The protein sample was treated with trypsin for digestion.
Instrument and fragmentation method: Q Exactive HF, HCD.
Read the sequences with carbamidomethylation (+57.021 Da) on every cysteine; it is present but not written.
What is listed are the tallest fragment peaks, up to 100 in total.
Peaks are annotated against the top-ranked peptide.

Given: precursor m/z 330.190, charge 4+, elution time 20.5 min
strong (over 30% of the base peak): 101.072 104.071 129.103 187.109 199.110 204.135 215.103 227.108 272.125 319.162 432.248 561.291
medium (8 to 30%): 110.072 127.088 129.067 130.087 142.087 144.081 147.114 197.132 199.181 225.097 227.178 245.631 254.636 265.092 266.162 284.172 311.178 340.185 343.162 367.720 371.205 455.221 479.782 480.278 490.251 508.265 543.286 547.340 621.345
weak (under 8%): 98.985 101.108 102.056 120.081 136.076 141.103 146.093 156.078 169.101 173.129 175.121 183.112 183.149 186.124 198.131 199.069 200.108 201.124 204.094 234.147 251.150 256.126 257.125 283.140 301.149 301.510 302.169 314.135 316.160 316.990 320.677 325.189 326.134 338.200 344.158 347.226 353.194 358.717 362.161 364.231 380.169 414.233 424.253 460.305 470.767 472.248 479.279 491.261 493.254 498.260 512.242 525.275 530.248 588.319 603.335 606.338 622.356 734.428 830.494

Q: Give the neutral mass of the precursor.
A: 1316.731 Da = 4 × (m/z − 1.00728).

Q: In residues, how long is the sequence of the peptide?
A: 12 amino acid residues.

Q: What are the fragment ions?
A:
ion	m/z
y1 +K	147.114
y2 +H	284.172
y3 +S	371.205
y4 +H	508.265
y4^2+	254.636
y5 +L	621.345
y5^2+	311.178
y6 +L	734.428
y6^2+	367.720
b2 +DV	215.103
b3 +G	272.125
b4 +A	343.162
y1-H2O	129.103
y1-NH3	130.087
y2-H2O	266.162
y3-H2O	353.194
y4-H2O	490.251
y4-H2O^2+	245.631
y5-H2O	603.335
y5-H2O^2+	302.169
y6-H2O^2+	358.717
y7-NH3	830.494
y8-NH3^2+	479.782
a2	187.109
int(GAQ)	257.125
int(HSH)	362.161
immonium Q	101.072
immonium K	101.108
immonium H	110.072

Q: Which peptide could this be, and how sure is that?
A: DVGAQILLHSHK
P(correct): 99%

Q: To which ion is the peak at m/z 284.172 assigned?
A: The peak at m/z 284.172 belongs to y2, i.e. the last 2 residues (HK), charge 1+.

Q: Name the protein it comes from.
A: Cytosolic non-specific dipeptidase (CNDP2, Q96KP4), residues 290 to 301.

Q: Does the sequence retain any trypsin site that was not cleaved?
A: None.